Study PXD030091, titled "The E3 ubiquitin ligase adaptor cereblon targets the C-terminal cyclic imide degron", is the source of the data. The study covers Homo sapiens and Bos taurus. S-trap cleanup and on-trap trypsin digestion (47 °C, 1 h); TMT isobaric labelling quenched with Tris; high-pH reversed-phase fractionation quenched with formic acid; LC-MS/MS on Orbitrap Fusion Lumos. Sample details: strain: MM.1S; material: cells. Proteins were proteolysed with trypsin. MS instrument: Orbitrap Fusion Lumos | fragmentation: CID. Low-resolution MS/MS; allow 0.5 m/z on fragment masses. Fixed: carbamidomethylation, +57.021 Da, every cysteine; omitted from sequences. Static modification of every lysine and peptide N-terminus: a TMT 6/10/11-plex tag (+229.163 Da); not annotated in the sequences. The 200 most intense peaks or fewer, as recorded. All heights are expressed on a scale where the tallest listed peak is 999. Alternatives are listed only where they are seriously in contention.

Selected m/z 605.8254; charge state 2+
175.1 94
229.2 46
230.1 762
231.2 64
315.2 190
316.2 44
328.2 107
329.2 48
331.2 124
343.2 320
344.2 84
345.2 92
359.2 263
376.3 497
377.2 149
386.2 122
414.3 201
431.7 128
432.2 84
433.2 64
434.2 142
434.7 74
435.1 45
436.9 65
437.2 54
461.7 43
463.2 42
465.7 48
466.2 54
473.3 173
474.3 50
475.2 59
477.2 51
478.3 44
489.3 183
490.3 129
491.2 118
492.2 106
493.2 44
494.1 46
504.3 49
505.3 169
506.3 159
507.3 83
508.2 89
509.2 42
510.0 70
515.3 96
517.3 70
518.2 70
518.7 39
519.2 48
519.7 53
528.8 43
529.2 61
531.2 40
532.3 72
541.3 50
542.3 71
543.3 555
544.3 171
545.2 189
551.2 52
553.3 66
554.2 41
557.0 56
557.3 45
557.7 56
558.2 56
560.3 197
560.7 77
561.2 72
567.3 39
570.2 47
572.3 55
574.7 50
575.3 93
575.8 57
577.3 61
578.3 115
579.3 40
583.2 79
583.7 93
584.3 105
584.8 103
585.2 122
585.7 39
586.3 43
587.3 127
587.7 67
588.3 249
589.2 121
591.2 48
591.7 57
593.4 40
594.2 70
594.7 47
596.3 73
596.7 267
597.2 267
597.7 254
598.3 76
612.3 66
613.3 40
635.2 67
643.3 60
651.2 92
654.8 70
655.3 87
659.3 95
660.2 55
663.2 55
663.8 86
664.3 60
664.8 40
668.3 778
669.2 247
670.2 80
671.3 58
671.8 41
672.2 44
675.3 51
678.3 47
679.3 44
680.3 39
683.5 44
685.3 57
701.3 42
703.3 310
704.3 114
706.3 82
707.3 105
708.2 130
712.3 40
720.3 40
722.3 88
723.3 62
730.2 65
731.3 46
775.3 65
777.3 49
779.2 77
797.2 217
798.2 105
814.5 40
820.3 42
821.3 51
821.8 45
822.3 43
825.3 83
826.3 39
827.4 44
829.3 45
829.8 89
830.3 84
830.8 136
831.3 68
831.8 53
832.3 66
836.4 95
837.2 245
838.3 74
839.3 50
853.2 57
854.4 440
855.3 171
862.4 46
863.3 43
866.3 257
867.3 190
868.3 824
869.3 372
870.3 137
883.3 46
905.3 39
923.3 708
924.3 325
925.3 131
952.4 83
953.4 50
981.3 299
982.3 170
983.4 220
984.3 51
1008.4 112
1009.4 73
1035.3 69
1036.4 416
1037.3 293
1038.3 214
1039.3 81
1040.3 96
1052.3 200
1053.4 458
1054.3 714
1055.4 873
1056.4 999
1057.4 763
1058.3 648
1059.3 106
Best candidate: LAECYGLR 99%
Mods: only the fixed ones
Share of listed intensity explained: 27%
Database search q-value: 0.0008
Species: Homo sapiens
Order not fixed by the main ion series: none
Marked peaks: y1 175.1 | a1 315.2 | b1 343.2 | y3 345.2 | a2 386.2 | b2 414.3 | y4 508.2 | a3 515.3 | b3 543.3 | b3 iso1 544.3 | precursor-H2O^2 596.7 | y5-NH3 651.2 | y5 668.3 | y5 iso1 669.2 | b4 703.3 | b4 iso1 704.3 | y6-H2O 779.2 | y6 797.2 | y6 iso1 798.2 | b5 866.3 | y7 868.3 | y7 iso1 869.3 | b6 923.3 | b6 iso1 924.3 | b7 1036.4 | b7 iso1 1037.3